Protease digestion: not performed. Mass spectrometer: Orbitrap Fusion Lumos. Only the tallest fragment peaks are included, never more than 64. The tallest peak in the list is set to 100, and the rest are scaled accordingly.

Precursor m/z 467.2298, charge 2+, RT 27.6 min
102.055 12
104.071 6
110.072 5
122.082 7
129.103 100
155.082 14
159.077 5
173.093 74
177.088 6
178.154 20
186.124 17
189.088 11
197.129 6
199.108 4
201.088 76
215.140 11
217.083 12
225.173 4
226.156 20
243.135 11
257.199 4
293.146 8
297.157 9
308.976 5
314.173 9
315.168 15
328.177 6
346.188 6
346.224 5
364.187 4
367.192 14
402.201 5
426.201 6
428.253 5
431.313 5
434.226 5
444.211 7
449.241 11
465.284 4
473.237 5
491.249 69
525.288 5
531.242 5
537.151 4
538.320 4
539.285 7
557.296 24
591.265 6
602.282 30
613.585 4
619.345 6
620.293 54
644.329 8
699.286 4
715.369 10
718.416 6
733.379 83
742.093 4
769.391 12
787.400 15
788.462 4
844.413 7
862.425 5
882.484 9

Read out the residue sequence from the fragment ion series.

The precursor has m/z 467.2298 and charge 2+, which gives a neutral mass of 932.445 Da.

y ladder from the C-terminus, baseline water + proton = 19.018:
y2 177.088: +158.070 = possibly A + S, or G + T
y4 434.226: +257.138 = possibly E + K, or R + T
y5 491.249: +57.023 = G
y6 620.293: +129.044 = E
y7 733.379: +113.086 = L/I
y8 862.425: +129.046 = E
What is left from the last y ion to MH+: 71.03 = A

b ions, from the N-terminus, starting at a proton (1.007):
b2 201.088: +200.081 = possibly A + E, or C + P
b3 314.173: +113.085 = L/I
b(n) 844.413: +530.240 = a gap of unknown composition
Gap between the last b ion and the whole peptide (MH+, less water): 71.03 = A

Between the cleavages of b 844.413 and y 177.088, by the precursor mass: 87.04 = S

That gives AELEG(257.138 Da)SA; these steps do not settle the rest. I and L are not distinguished.

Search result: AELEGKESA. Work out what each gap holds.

KE accounts for the 257.138 gap (calc. 257.138).
Total: 932.445 Da calculated, 932.445 Da from the precursor.

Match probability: 99%
Annotation: 177.088 [y2 +SA] | 434.226 [y4 +KE] | 491.249 [y5 +G] | 620.293 [y6 +E] | 733.379 [y7 +L] | 367.192 [y7++] | 862.425 [y8 +E] | 201.088 [b2 +AE] | 314.173 [b3 +L] | 844.413 [b8] | 159.077 [y2-H2O] | 473.237 [y5-H2O] | 602.282 [y6-H2O] | 715.369 [y7-H2O] | 173.093 [a2] | 186.124 [int. GK] | 189.088 [int. ES-CO] | 215.140 [int. EL-CO] | 217.083 [int. ES] | 243.135 [int. EL] | 297.157 [int. EGK-H2O] | 315.168 [int. EGK] | 402.201 [int. GKES] | 428.253 [int. LEGK] | 444.211 [int. EGKE] | 102.055 [imm. E]